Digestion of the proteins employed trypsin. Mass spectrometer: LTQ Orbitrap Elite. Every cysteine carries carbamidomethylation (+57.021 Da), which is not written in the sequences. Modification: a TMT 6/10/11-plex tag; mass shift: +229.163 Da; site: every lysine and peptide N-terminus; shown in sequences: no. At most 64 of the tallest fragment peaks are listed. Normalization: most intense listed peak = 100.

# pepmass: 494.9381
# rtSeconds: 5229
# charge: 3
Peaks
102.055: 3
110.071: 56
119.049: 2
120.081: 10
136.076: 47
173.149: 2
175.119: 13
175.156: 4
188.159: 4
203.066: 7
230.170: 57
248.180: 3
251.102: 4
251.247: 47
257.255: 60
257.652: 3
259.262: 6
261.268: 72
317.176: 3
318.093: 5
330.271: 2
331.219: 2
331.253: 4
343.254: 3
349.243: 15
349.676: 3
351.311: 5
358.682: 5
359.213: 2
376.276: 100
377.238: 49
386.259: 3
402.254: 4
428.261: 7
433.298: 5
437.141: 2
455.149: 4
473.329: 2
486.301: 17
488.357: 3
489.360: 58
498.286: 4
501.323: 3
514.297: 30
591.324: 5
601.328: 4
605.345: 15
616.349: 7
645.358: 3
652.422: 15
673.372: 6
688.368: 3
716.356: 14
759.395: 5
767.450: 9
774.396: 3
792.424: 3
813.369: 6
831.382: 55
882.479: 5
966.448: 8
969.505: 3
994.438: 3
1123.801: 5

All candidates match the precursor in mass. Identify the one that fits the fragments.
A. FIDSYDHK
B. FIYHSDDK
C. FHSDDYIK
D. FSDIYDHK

Candidate C. Matched b and y ions per candidate: 3 for A, 2 for B, 14 for C and 2 for D.

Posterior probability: 99%
Fragment matches: 376.276 y1, 489.360 y2, 230.170 whole tag, 110.071 imm(H), 831.382 b5, 377.238 b1, 136.076 imm(Y), 514.297 b2, 486.301 a2, 652.422 y3, 349.243 a1, 716.356 b4, 120.081 imm(F), 767.450 y4, 966.448 a6, 203.066 int. SD, 813.369 b5-18, 318.093 int. SDD, 358.682 b4^2+, 882.479 y5, 601.328 b3, 455.149 int. HSDD, 257.652 b2^2+, 969.505 y6, 994.438 b6, 349.676 b4-18^2+